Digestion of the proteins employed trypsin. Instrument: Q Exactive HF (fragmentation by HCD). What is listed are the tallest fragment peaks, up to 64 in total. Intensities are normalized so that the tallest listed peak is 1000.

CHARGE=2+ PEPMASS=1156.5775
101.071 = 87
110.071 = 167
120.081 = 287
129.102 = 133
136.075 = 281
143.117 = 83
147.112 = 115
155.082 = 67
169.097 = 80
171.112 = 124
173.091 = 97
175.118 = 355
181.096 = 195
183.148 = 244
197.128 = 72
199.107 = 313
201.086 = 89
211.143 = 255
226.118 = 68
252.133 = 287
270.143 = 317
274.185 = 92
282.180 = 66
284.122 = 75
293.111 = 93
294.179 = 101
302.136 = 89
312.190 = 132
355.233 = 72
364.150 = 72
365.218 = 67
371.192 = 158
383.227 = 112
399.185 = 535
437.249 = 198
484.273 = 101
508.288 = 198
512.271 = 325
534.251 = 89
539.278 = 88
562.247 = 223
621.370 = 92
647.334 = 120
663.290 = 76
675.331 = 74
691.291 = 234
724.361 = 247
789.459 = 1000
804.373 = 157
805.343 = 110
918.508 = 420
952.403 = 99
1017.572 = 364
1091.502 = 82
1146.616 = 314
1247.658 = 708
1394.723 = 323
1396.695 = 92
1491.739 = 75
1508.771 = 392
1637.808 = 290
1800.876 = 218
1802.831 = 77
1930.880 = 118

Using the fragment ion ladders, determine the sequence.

Precursor at m/z 1156.5775 and 2+, hence neutral mass 2311.140 Da.

The y ions, taken from the C-terminus, build up from water plus a proton (19.018):
y1 175.118: +156.100 = R
y2 274.185: +99.067 = V
y3 437.249: +163.064 = Y
y4 508.288: +71.039 = A
y5 621.370: +113.082 = L/I
y7 789.459: +168.089 = a gap (could be A + P, in either order)
y8 918.508: +129.049 = E
y9 1017.572: +99.064 = V
y10 1146.616: +129.044 = E
y11 1247.658: +101.042 = T
y12 1394.723: +147.065 = F
y13 1508.771: +114.048 = N
y14 1637.808: +129.037 = E
y15 1800.876: +163.068 = Y
How far from the last y ion to MH+? 511.27 = a gap that this step does not resolve

Series: b; read from: N-terminus; start: a proton (1.007):
b2 211.143: +210.136 = a gap (could be L/I + P, in either order)
b3 312.190: +101.047 = T
b4 383.227: +71.037 = A
b5 512.271: +129.044 = E
b6 675.331: +163.060 = Y
b7 804.373: +129.042 = E

The steps fix <210.136>TAEYENFTEVE<168.089>LAYVR, where a mass stands for residues that they leave open. L is written for L/I.

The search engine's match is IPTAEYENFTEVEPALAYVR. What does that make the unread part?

210.136 Da is IP, whose residues add up to 210.137.
168.089 Da is PA, whose residues add up to 168.090.
Whole peptide: calculated 2311.137 Da, measured 2311.140.

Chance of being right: 99%
Explained peaks: 175.118: y1+; 274.185: y2+; 437.249: y3+; 508.288: y4+; 621.370: y5+; 789.459: y7+; 918.508: y8+; 1017.572: y9+; 1146.616: y10+; 1247.658: y11+; 1394.723: y12+; 1508.771: y13+; 1637.808: y14+; 1800.876: y15+; 211.143: b2+; 312.190: b3+; 383.227: b4+; 512.271: b5+; 675.331: b6+; 804.373: b7+; 1491.739: y13-NH3+; 294.179: b3-H2O+; 365.218: b4-H2O+; 183.148: a2+; 355.233: a4+; 484.273: a5+; 647.334: a6+; 155.082: internal TA-H2O; 169.097: internal PA; 171.112: internal PT-CO; 173.091: internal TA; 181.096: internal PT-H2O; 199.107: internal PT; 201.086: internal AE; 252.133: internal PTA-H2O; 270.143: internal PTA; 282.180: internal PAL; 284.122: internal TAE-H2O; 293.111: internal EY; 302.136: internal TAE; 364.150: internal AEY; 399.185: internal PTAE; 562.247: internal PTAEY; 691.291: internal PTAEYE; 120.081: immonium F; 136.075: immonium Y